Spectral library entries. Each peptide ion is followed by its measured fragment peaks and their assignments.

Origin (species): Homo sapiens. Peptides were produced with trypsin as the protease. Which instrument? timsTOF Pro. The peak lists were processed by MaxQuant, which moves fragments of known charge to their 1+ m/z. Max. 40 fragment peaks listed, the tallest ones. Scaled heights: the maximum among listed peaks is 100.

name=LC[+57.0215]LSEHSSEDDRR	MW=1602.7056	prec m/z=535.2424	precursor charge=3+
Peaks
1330.604 100 (y11)
1490.634 57 (y12)
1217.518 35 (y10)
1603.726 26 (precursor)
1473.612 21 (y12-NH3)
1131.483 9
1001.446 8 (y8)
1312.599 7 (y11-H2O)
331.217 7 (y2)
610.767 5
1568.671 5
447.249 4
1295.672 4
657.790 4
828.366 4
728.813 4
1199.516 3 (y10-H2O)
887.302 3
274.120 3 (b2)
484.240 3
715.276 3
543.264 3 (y4-H2O)
1455.588 3
648.782 3
557.736 3
864.380 2 (y7)
446.250 2 (y3)
708.277 2
258.101 2
700.323 2
456.229 2 (b4-H2O)
476.212 2
343.145 2
492.719 2 (y8-NH3^2)
594.259 2
498.885 2
747.841 2
627.312 2
860.372 2
530.268 2
Conf.: 99%

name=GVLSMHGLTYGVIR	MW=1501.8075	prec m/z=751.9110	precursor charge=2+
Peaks
1502.812 100 (precursor)
878.505 79 (y8)
1015.570 69 (y9)
1346.727 40 (y12)
625.316 21 (b6)
1146.603 20 (y10)
597.316 18 (a6)
821.485 14 (y7)
1146.620 14
723.894 12
1233.624 8 (y11)
339.199 8 (b4-H2O)
743.414 8
444.292 6 (y4)
1328.710 6 (b13)
343.119 6
206.127 5
616.352 5
1171.661 5
470.240 5 (b5-H2O)
999.549 4
682.321 4 (b7)
357.212 4 (b4)
683.341 4
823.491 4
387.279 4
409.253 4
664.317 4 (b7-H2O)
709.407 3
1147.819 3
998.551 3 (y9-NH3)
555.174 3
664.366 3
482.225 3
1031.552 3
329.163 3
430.215 3
829.351 3
490.266 3
579.314 3
Conf.: 99%

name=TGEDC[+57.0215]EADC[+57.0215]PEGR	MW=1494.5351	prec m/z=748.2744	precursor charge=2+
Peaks
1495.552 100 (precursor)
458.236 40 (y4)
733.295 39 (y6)
804.336 28 (y7)
933.376 23 (y8)
739.277 22 (precursor-H2O^2)
618.268 20 (y5)
403.143 16 (b4)
736.302 15
763.260 15 (b7)
739.767 14 (precursor-NH3^2)
934.361 14
878.281 11 (b8)
1039.309 11
697.745 9 (y12^2)
917.378 9
735.310 9
745.264 9
881.961 9
470.219 8
693.227 8
591.174 7
843.270 7
618.327 7
578.594 7
879.303 7
347.098 6
313.114 6
751.313 6
488.199 6
806.328 6
648.308 6
397.267 6
891.083 5
904.399 5
605.220 5
233.135 5
357.131 5
456.164 5
1002.314 5
Conf.: 99%

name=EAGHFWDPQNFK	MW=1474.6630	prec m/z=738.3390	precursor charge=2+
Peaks
1475.673 100 (precursor)
633.336 61 (y5)
1457.665 56
843.348 19 (b7)
542.236 15 (b5)
934.444 15 (y7)
638.295 10 (y10^2)
825.334 10 (b7-H2O)
395.168 10 (b4)
1081.515 9 (y8)
748.362 9 (y6)
367.171 9 (a4)
349.159 9
585.298 5
524.226 5 (b5-H2O)
980.174 5
723.826 5
801.354 5
1068.460 5 (b9)
408.223 4 (y3)
514.242 4 (a5)
377.157 4 (b4-H2O)
788.336 4
714.296 4
676.309 4
227.154 4
717.751 4
561.778 3
652.657 3
694.862 3
710.289 3
609.789 3 (y9^2)
744.334 3
496.243 3
838.343 3
840.115 3
1133.462 3
257.136 2
609.122 2
289.085 2
Conf.: 99%

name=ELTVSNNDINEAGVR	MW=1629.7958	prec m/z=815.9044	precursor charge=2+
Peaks
1188.563 100 (y11)
645.331 47 (y6)
1101.529 39 (y10)
326.169 34 (b3-H2O)
873.444 32 (y8)
758.414 31 (y7)
344.180 30 (b3)
425.238 29 (b4-H2O)
1287.634 25 (y12)
1388.677 24 (y13)
1630.806 22 (precursor)
1613.787 20
1171.538 18 (y11-NH3)
402.243 15 (y4)
1053.513 15
512.271 14 (b5-H2O)
531.288 14 (y5)
331.207 12 (y3)
988.486 11
1371.656 10 (y13-NH3)
397.243 10
308.159 9
1595.768 9
1633.752 7
650.257 7
530.281 6 (b5)
431.151 6 (internal SNND)
407.226 6
494.257 6
443.248 5 (b4)
1577.747 5
868.312 5
1084.502 5 (y10-NH3)
580.225 5
626.313 5 (b6-H2O)
989.503 5
628.305 4 (y6-NH3)
243.132 4 (b2)
379.234 4
753.287 4
Conf.: 99%